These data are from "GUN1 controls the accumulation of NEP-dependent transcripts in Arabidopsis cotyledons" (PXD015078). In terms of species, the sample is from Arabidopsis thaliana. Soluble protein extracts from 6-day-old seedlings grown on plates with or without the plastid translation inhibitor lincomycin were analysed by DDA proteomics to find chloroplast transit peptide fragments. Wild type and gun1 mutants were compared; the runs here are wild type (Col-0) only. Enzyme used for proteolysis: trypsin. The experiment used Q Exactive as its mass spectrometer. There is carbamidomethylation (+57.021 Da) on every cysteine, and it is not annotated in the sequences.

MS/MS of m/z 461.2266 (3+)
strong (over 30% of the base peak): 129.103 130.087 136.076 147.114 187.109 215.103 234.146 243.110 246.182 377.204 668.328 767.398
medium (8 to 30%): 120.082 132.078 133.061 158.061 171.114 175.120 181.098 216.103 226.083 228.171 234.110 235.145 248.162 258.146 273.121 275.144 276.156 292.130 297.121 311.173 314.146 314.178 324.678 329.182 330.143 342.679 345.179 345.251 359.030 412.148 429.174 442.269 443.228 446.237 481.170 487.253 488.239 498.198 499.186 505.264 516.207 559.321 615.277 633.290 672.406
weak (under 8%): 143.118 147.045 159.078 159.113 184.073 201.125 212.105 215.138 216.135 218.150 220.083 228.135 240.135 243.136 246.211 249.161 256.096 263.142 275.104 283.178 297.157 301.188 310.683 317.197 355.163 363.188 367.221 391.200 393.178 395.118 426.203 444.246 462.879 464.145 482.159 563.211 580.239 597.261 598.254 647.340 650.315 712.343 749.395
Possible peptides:
#1 NQADSVVYQTEK (prob. 0.99)
Chemical formula: C58H92N16O23; Bond coverage: 10 of 11; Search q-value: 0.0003; Observed mass: 1380.658 Da; Stretches of unproven order: N1-Q2
Identified fragments:
147.114: y1
276.156: y2
377.204: y3
505.264: y4
668.328: y5
767.398: y6
243.110: b2
314.146: b3
429.174: b4
516.207: b5
615.277: b6
129.103: y1-H2O
130.087: y1-NH3
258.146: y2-H2O
487.253: y4-H2O
488.239: y4-NH3
650.315: y5-H2O
226.083: b2-NH3
297.121: b3-NH3
412.148: b4-NH3
498.198: b5-H2O
499.186: b5-NH3
597.261: b6-H2O
598.254: b6-NH3
159.113: int SV-CO
187.109: int SV
235.145: int VY-CO
263.142: int VY
292.130: int YQ
391.200: int VYQ
393.178: int YQT
136.076: Y immonium